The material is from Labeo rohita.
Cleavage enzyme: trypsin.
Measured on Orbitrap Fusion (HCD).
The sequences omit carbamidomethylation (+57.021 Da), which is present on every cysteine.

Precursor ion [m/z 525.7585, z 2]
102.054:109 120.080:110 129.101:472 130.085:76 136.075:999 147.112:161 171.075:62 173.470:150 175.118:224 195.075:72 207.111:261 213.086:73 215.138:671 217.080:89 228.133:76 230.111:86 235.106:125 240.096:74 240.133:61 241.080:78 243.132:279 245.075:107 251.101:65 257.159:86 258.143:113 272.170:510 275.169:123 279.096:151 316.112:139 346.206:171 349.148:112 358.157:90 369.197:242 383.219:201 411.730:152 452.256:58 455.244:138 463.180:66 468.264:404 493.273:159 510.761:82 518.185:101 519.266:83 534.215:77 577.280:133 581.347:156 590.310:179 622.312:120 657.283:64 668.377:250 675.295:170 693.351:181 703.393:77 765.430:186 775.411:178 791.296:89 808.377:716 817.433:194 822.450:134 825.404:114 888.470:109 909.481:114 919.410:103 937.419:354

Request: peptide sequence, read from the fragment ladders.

The precursor is at m/z 525.7585, its charge is 2+, and its neutral mass is 1049.502 Da.

The y series goes from the C-terminus, and its starting value is water plus a proton (19.018):
y1 147.112: +128.094 = K
y2 275.169: +128.057 = Q
y3 346.206: +71.037 = A
y4 493.273: +147.067 = F
y5 622.312: +129.039 = E
y6 693.351: +71.039 = A
y7 808.377: +115.026 = D
y8 937.419: +129.042 = E
From the last y ion to the intact peptide (MH+): 113.09 = L/I

b-ion ladder, read starting at the N-terminus, from a single proton (1.007):
b2 243.132: +242.125 = a gap that may be E + L/I, or K + N (this step gives no order)
b3 358.157: +115.025 = D

The matched peptide reads LEDAEFAQK and has a calculated mass of 1049.503 Da. The steps do not tell L from I, so the letters chosen there are not shown by the ladders.

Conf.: firm, 99%
Fragment annotation:
102.054: E immonium
120.080: F immonium
129.101: y1-H2O
130.085: y1-NH3
147.112: y1
215.138: a2
243.132: b2
257.159: y2-H2O
258.143: y2-NH3
275.169: y2
316.112: int. EDA
346.206: y3
358.157: b3
463.180: int. DAEF
493.273: y4
622.312: y5
693.351: y6
808.377: y7
919.410: y8-H2O
937.419: y8